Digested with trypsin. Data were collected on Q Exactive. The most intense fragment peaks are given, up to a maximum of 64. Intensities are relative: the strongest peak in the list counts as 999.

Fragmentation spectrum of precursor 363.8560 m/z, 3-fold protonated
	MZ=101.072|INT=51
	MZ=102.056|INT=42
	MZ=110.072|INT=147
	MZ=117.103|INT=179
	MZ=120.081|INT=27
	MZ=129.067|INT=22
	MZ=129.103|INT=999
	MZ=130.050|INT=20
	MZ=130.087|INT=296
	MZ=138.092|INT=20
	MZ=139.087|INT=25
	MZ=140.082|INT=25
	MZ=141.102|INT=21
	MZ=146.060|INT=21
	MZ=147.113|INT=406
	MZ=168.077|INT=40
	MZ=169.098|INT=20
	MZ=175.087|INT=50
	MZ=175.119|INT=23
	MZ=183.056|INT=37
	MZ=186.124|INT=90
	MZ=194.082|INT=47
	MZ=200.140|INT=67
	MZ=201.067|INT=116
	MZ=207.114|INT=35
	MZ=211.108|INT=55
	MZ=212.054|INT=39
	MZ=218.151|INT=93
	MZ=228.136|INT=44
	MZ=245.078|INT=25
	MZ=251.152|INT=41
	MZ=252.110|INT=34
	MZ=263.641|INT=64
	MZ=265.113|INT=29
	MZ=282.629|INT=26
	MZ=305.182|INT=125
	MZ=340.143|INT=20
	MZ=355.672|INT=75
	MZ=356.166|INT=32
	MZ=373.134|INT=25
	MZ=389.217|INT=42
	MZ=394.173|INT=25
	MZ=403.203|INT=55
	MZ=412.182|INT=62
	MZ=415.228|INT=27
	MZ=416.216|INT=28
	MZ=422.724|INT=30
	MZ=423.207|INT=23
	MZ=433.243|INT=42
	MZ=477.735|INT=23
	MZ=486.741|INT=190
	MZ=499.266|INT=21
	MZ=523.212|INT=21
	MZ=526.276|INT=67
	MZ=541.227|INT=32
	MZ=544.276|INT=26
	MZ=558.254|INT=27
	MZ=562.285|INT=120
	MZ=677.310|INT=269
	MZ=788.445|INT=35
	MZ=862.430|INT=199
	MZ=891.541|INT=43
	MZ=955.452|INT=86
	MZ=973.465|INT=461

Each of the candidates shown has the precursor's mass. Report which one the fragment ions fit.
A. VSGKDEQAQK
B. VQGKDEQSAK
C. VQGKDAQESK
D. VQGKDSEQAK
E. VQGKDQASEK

Answer: B (VQGKDEQSAK). b and y ions matched in the spectrum: 2 for A, 9 for B, 6 for C, 7 for D and 6 for E.

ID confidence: very high
Ion assignments:
| m/z | ion |
|---|---|
| 147.113 | y1 |
| 218.151 | y2 |
| 305.182 | y3 |
| 433.243 | y4 |
| 562.285 | y5 |
| 677.310 | y6 |
| 403.203 | y7^2 |
| 862.430 | y8 |
| 228.136 | b2 |
| 129.103 | y1-H2O |
| 130.087 | y1-NH3 |
| 415.228 | y4-H2O |
| 416.216 | y4-NH3 |
| 544.276 | y5-H2O |
| 423.207 | y8-NH3^2 |
| 973.465 | y9-NH3 |
| 486.741 | y9-H2O^2 |
| 211.108 | b2-NH3 |
| 200.140 | a2 |
| 186.124 | int. GK |
| 245.078 | int. DE |
| 373.134 | int. DEQ |
| 101.072 | immonium Q |
| 102.056 | immonium E |